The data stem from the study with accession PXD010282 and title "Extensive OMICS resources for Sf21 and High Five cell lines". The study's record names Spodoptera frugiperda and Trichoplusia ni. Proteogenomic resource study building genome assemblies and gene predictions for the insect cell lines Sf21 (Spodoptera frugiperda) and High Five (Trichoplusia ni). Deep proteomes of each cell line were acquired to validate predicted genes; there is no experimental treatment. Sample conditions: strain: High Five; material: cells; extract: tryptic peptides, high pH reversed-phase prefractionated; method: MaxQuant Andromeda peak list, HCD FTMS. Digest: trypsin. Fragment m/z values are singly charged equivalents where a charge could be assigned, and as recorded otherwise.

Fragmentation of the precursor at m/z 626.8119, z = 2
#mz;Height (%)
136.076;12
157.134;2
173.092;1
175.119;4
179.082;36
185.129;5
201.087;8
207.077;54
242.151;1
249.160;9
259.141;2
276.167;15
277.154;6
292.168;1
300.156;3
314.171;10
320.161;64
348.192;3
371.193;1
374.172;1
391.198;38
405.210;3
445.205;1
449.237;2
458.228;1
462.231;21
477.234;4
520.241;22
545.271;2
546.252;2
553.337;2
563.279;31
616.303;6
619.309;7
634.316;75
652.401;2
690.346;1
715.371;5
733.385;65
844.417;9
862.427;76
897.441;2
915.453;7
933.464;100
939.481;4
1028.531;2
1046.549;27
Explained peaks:
- y1, 175.119
- y2, 276.167
- y3, 405.210
- y4, 462.231
- y5, 563.279
- y6, 634.316
- y7, 733.385
- y8, 862.427
- y9, 933.464
- y10, 1046.549
- b1, 207.077
- b2, 320.161
- b3, 391.198
- b4, 520.241
- b5, 619.309
- b6, 690.346
- y2-NH3, 259.141
- y4-NH3, 445.205
- y5-H2O, 545.271
- y5-NH3, 546.252
- y6-H2O, 616.303
- y7-H2O, 715.371
- y8-H2O, 844.417
- y9-H2O, 915.453
- y9-H2O^2, 458.228
- y10-H2O, 1028.531
- a1, 179.082
- a2, 292.168
- int LA-CO, 157.134
- int AT, 173.092
- int LA, 185.129
- int AE, 201.087
- int AEV, 300.156
- int LAE, 314.171
- int AEVA, 371.193
- immonium Y, 136.076
Match: [Carbamyl]-YLAEVATGETR
Certainty: 0.90
Monoisotopic mass: 1251.6095 Da
Precursor error: -0.2 ppm
Bond coverage: 10 of 10
Order not shown by the fragments: none